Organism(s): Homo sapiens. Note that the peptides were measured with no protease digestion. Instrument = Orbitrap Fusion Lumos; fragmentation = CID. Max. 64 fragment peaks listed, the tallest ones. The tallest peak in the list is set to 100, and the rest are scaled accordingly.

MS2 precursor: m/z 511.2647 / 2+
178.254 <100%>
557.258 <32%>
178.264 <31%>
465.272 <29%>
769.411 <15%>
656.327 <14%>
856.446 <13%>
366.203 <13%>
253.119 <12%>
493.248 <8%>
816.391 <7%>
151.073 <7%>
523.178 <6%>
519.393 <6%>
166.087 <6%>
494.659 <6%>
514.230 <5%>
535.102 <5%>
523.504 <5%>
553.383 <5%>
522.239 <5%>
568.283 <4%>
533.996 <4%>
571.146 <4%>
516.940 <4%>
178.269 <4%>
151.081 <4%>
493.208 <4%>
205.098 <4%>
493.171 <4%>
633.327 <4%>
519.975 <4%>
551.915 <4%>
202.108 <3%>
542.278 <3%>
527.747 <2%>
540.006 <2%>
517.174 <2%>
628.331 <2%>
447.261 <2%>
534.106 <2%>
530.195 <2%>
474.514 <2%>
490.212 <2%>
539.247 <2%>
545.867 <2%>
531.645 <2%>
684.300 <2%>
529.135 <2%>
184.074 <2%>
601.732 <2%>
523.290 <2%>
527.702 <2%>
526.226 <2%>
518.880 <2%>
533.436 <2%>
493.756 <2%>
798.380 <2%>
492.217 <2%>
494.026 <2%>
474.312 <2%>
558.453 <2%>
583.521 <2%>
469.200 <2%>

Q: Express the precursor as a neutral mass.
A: Computed: 1020.515 Da. Method: (m/z − 1.00728) × 2.

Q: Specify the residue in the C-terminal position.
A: F = phenylalanine.

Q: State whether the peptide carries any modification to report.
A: No, nothing to report.

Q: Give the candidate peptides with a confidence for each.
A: EIQGEVLSF
Chance of being right: 98%
Could also be: none in contention

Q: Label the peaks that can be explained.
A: 166.09 -> y1; 253.12 -> y2; 366.20 -> y3; 447.26 -> y4-H2O; 465.27 -> y4; 539.25 -> b5-H2O; 557.26 -> b5; 628.33 -> a6; 633.33 -> y6-H2O; 656.33 -> b6; 769.41 -> b7; 856.45 -> b8

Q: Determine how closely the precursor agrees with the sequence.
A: Expected m/z 511.2637; deviation +2.0 ppm.

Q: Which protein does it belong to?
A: BAG family molecular chaperone regulator 5 (BAG5, Q9UL15), residues 378 to 386.

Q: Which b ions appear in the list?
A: b5, b6, b7 and b8.